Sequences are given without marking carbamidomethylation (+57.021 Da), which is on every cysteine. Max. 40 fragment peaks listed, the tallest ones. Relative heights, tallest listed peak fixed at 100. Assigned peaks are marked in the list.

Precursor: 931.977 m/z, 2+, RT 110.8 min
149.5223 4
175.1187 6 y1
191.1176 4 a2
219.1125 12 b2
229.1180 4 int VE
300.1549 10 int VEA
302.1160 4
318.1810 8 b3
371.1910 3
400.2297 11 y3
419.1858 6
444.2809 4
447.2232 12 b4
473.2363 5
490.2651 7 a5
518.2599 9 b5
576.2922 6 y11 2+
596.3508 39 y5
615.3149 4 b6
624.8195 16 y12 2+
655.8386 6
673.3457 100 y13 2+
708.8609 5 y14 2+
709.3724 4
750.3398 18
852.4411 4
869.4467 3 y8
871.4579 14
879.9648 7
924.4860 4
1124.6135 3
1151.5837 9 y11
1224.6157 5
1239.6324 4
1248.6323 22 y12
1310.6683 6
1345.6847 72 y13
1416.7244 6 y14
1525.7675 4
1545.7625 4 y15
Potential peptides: {"AFVEAPPPGQSADPVPQR": "99%"}
Intensity explained: 78%; Cleavages seen: 10 of 17; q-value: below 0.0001; Precursor neutral mass: 1861.939 Da

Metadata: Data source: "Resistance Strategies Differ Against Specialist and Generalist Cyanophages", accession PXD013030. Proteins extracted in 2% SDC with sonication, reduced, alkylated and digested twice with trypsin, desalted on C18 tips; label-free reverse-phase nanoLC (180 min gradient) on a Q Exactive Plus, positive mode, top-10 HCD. Conditions of this sample: organism: Synechococcus; treatment: cyanophage infection. Protease used: trypsin. Fragmentation used: HCD.